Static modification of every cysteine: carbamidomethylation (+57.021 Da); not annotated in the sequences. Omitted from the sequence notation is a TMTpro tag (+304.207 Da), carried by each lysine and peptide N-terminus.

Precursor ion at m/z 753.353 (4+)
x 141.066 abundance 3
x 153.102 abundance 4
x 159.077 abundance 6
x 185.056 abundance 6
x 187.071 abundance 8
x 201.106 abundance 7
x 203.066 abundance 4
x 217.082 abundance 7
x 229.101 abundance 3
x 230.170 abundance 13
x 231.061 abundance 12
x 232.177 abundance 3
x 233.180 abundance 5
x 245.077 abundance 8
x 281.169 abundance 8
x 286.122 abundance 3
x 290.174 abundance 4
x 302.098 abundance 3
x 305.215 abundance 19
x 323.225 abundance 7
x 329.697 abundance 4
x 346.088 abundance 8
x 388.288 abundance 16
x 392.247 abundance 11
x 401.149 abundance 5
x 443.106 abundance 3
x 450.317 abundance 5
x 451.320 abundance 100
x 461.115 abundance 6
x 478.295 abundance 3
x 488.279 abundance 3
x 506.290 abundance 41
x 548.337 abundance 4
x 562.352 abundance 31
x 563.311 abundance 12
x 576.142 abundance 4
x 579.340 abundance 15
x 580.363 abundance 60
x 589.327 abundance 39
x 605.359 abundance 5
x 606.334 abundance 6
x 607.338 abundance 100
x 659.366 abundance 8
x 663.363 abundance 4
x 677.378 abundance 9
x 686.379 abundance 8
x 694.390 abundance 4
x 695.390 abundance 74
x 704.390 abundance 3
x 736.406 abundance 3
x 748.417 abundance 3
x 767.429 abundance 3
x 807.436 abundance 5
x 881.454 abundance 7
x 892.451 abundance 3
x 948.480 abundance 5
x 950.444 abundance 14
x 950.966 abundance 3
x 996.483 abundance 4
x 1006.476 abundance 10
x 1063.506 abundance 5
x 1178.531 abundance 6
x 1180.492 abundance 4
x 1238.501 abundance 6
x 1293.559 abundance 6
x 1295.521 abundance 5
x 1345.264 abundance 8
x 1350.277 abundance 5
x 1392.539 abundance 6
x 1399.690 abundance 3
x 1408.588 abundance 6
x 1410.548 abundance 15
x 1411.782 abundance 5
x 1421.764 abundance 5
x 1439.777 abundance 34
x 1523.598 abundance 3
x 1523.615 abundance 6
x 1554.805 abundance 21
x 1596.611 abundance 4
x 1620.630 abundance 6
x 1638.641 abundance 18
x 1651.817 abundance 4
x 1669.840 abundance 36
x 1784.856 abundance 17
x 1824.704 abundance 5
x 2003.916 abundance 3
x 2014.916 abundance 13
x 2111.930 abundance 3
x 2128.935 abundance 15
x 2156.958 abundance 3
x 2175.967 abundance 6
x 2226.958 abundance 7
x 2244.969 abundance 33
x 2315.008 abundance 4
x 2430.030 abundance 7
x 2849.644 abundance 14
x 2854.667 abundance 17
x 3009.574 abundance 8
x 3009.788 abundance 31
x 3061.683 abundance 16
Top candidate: SNTPMGDKDDDDDDDADEK
Confidence in the match: 99%
Modifications: only the fixed ones; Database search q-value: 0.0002; Protein match: E3 ubiquitin-protein ligase UBR4 (Ubr4, Q2TL32); Precursor neutral mass: 3009.383 Da; Order not shown by the fragments: none
Fragment assignments: int(DA-CO) (159.077); int(DA) (187.071); int(PM-CO) (201.106); int(DD-CO) (203.066); int(DE-CO) (217.082); int(PM) (229.101); int(DD) (231.061); int(DE) (245.077); int(PMG) (286.122); int(DDA) (302.098); tag ion (305.215); int(DDD) (346.088); b1 (392.247); int(PMGD) (401.149); y1 (451.320); int(DDDD) (461.115); a2 (478.295); b2-H2O (488.279); b2 (506.290); int(DK) (548.337); y2-H2O (562.352); a3 (579.340); y2 (580.363); b3-H2O (589.327); int(GDK) (605.359); b3 (607.338); int(DKD) (663.363); y3-H2O (677.378); b4-H2O (686.379); y3 (695.390); b4 (704.390); y4-H2O (748.417); y5 (881.454); b6 (892.451); int(PMGDKD) (948.480); b12++ (950.444); y6 (996.483); a8 (1411.782); b8-H2O (1421.764); b8 (1439.777); b9 (1554.805); b10-H2O (1651.817); b10 (1669.840); b11 (1784.856); y12 (2003.916); b13 (2014.916); b14-H2O (2111.930); y14 (2175.967); b15-H2O (2226.958); b15 (2244.969)

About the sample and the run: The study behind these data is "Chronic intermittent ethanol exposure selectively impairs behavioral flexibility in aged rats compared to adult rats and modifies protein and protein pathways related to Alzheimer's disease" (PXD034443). The sample under study is from Rattus norvegicus. Experimental condition: material: hippocampus; time: young adult (8 weeks old at start); tmt mix: ethanol gavage and water gavage rats; fraction: 11. Digestion enzyme: trypsin. MS instrument: Q Exactive HF.